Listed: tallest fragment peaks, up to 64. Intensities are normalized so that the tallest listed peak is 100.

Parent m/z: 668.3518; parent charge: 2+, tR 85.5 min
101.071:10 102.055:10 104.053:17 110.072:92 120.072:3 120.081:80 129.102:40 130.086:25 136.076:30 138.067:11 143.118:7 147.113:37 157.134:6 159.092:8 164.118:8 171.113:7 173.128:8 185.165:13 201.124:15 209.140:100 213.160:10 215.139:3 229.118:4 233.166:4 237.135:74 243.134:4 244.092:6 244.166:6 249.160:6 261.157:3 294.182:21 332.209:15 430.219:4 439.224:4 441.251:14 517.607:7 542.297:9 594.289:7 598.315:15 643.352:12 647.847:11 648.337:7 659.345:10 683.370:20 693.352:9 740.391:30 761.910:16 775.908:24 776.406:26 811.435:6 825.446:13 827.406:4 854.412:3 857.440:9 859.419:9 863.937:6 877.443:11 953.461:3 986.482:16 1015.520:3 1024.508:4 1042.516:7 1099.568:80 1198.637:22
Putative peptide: HVLEDVTTFFK
Confidence in the match: 0.99
PTMs: none
Molecular formula: C63H94N14O18
Calculated monoisotopic mass: 1334.6871 Da
Bond coverage: 10 of 10
Precursor neutral mass: 1334.689 Da
Stretches of unproven order: none
Identified fragments:
m/z 102.055: immonium E
m/z 110.072: immonium H
m/z 120.081: immonium F
m/z 129.102: y1-H2O
m/z 130.086: y1-NH3
m/z 147.113: y1
m/z 173.128: int(VT-CO)
m/z 185.165: int(VL-CO)
m/z 201.124: int(VT)
m/z 209.140: a2
m/z 213.160: int(VL)
m/z 215.139: int(LE-CO)
m/z 237.135: b2
m/z 243.134: int(LE)
m/z 294.182: y2
m/z 332.209: b3-H2O
m/z 439.224: b8-H2O^2
m/z 441.251: y3
m/z 542.297: y4
m/z 594.289: b5
m/z 659.345: prec-H2O^2
m/z 693.352: b6
m/z 857.440: y7
m/z 877.443: b8-H2O
m/z 986.482: y8
m/z 1024.508: b9-H2O
m/z 1042.516: b9
m/z 1099.568: y9
m/z 1198.637: y10

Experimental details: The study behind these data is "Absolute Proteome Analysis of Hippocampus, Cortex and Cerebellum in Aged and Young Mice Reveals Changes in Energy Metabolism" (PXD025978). Source species: Mus musculus. The sample: strain: C57BL/10J; extract: SDS lysate, MED FASP LysC and trypsin digest. Proteolytic enzyme: trypsin. Spectra were acquired by HCD fragmentation; the instrument was Q Exactive HF.